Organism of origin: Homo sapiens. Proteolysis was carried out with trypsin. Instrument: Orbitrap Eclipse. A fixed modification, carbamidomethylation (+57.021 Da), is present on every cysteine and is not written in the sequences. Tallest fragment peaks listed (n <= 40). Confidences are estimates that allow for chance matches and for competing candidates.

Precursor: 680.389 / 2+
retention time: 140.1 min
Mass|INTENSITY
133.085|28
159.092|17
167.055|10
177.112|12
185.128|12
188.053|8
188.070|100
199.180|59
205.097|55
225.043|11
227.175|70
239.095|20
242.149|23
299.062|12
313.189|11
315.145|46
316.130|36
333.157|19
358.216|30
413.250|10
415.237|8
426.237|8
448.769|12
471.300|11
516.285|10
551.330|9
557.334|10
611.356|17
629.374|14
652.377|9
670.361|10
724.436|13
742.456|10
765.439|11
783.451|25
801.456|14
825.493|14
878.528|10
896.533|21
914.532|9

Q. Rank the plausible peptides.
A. IIMIGTLTALQW
Reliability: very high, 99%

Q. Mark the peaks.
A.
b2: 227.18
a2: 199.18
y1: 205.10
y2-H2O: 315.15
y2-NH3: 316.13
b3: 358.22
int. LQ: 242.15
b9-H2O: 896.53
y2: 333.16
b6-H2O: 611.36
imm. W: 159.09
b6: 629.37
b8-H2O: 825.49
b7-H2O: 724.44
int. AL: 185.13
b4: 471.30
int. ALQ: 313.19
b7: 742.46
b9: 914.53
int. IMIG: 415.24

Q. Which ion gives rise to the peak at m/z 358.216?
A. m/z 358.216 is assigned as b3, that is, the first 3 residues (IIM), charge 1+.

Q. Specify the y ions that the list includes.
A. y1 and y2.